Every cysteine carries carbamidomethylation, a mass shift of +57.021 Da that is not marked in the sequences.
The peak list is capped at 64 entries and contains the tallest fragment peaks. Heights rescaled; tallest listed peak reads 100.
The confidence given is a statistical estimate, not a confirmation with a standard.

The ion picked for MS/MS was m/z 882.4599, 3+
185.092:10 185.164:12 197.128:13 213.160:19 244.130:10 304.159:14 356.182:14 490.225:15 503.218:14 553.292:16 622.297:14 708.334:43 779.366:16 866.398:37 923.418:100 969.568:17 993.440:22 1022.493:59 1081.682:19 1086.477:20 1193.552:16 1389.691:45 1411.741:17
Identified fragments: 923.418 -> y9, 1022.493 -> y10, 708.334 -> y6, 866.398 -> y8, 213.160 -> b2, 779.366 -> y7, 490.225 -> y4, 304.159 -> y2, 185.164 -> a2, 244.130 -> internal VGS
Proposed peptide: VLLPLGCLSEAEELVVGSAAFGEER
Certainty: 0.90
Modified residues: only the fixed ones
Calculated monoisotopic mass: 2644.3418 Da
Bond coverage: 8 of 24
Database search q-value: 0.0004
Protein: Peroxisome assembly protein 26 (PEX26, Q7Z412)
Location: 167-191
Protein's organism: Homo sapiens
Measured neutral mass: 2644.358 Da
Residues the ladder does not order: V1-L2, L3-V15, A20-F21, G22-E23, E24-R25

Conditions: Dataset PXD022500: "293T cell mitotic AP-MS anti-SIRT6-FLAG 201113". organism=Homo sapiens. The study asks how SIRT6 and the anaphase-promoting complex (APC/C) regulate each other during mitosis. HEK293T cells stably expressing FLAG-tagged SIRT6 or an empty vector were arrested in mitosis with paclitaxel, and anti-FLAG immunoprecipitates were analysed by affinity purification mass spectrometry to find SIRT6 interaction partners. Sample details: strain: HEK293T; material: cells; treatment: paclitaxel (mitotic arrest); time: mitosis; medium: DMEM with 10% fetal bovine serum; extract: anti-FLAG immunoprecipitation, in-gel digest. The digest was prepared with trypsin. Fragment spectra were generated by HCD and measured on Q Exactive HF.